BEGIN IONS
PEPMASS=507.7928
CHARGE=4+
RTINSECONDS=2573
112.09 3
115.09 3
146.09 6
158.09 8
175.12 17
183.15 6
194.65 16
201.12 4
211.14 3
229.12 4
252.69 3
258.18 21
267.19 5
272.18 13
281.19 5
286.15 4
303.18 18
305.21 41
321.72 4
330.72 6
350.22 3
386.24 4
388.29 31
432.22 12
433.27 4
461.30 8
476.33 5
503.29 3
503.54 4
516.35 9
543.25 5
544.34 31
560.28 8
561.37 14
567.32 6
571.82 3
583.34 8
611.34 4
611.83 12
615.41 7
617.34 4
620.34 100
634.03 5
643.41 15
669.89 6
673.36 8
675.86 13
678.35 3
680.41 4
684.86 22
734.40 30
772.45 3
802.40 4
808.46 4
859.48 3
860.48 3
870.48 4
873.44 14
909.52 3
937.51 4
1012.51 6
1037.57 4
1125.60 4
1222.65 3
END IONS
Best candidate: QK(+304.21)VEPLRAELQEGAR
Match probability: 0.99
PTMs: a TMTpro tag on K2
Formula: C81[13C]7H151N25[15N]2O27
Calculated mass: 2027.1448 Da
Precursor error: -1.3 ppm
Explained intensity: 75%
Bonds covered: 12 of 14
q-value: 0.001
Peaks accounted for: 620.34 is y11++, 305.21 is whole tag, 544.34 is b2-NH3, 734.40 is y13++, 684.86 is y12++, 303.18 is y3, 175.12 is y1, 643.41 is b3-NH3, 561.37 is b2, 873.44 is y8, 675.86 is y12-H2O++, 272.18 is b2-H2O++, 611.83 is y11-NH3++, 432.22 is y4, 673.36 is y6, 158.09 is y1-NH3, 560.28 is y5, 330.72 is b3++, 183.15 is int(PL-CO), 669.89 is b9-NH3++, 1012.51 is y9-NH3, 567.32 is int(PLRAE), 281.19 is b2++, 543.25 is y5-NH3, 634.03 is y14+++, 201.12 is int(VE-CO), 1125.60 is y10-NH3, 611.34 is y11-H2O++, 321.72 is b3-H2O++, 229.12 is int(VE), 802.40 is y7, 503.54 is precursor-NH3++++, 286.15 is y3-NH3, 386.24 is b4-H2O++, 680.41 is int(PLRAEL), 571.82 is y10++, 112.09 is imm(R-NH3), 503.29 is precursor-H2O++++, 1222.65 is y11-NH3, 772.45 is b4-NH3, 211.14 is int(PL)

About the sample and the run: This one is from Homo sapiens. The protease here was trypsin. These are HCD spectra acquired on Orbitrap Exploris 480.